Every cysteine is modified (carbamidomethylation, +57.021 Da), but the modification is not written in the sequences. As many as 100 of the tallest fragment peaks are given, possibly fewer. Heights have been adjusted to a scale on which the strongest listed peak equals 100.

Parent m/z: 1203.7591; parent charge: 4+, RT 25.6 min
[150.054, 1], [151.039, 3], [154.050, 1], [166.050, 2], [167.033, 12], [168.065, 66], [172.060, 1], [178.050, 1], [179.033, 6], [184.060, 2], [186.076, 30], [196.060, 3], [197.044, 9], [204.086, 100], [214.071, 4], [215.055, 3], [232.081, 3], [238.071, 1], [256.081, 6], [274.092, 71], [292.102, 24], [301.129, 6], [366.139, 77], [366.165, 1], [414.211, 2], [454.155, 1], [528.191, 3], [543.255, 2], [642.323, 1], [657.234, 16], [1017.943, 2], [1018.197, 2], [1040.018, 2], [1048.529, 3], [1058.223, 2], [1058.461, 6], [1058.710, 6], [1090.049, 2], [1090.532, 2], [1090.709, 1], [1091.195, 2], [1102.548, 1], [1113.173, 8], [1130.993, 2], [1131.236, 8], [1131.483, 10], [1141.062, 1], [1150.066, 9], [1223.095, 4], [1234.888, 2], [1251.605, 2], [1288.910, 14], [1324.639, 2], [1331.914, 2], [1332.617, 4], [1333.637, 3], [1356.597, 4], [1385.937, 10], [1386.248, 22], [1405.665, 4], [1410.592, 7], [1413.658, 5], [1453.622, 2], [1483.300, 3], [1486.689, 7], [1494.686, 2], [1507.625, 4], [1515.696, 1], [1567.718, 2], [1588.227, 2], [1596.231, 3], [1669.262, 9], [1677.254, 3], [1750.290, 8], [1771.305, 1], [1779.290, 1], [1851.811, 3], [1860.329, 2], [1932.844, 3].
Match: YHLEVEAGNTLVRN[+2715.9626]ESHK
Match confidence: strong, 90%
PTMs: an N-glycan of composition HexNAc5Hex6Fuc1NeuAc2 on N14 | Molecular formula: C194H311N35O105 | Monoisotopic mass: 4811.0072 Da | Cleavages seen: 4 of 17 | Order not fixed by the main ion series: Y1-H2, E6-K18
Explained peaks: 168.07 ox HexNAc-2H2O | 186.08 ox HexNAc-H2O | 204.09 ox HexNAc | 274.09 ox NeuAc-H2O | 292.10 ox NeuAc | 301.13 b2+ | 366.14 ox HexHexNAc | 414.21 b3+ | 528.19 ox Hex2HexNAc | 543.26 b4+ | 642.32 b5+ | 657.23 ox HexHexNAcNeuAc | 1048.53 Y0++ | 1150.07 Y1++ | 1223.10 Y1+Fuc++ | 1251.61 Y2++ | 1324.64 Y2+Fuc++ | 1332.62 Y3++ | 1413.66 Y4++ | 1494.69 Y5++

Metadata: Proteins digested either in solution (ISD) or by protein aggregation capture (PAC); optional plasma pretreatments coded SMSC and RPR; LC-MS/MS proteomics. Peptides were produced with trypsin as the protease. How were the ions fragmented? By HCD.